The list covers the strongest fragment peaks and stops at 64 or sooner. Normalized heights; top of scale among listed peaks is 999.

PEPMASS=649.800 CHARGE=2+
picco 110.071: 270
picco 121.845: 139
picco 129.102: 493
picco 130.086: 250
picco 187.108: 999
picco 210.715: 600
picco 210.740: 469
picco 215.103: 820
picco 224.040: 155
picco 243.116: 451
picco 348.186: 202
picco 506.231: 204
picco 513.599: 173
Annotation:
mz,ion
129.10,y1-H2O
130.09,y1-NH3
Rank 1: KEGM(ox)YVDSPEK
Est. probability: 0.60
Measured neutral mass: 1297.585 Da

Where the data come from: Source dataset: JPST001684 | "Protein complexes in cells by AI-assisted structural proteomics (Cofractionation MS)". Organism: Bacillus subtilis subsp. subtilis str. 168. Experimental condition: strain: 168. Digestion was done with trypsin. The mass spectrometer used for acquisition was Q Exactive.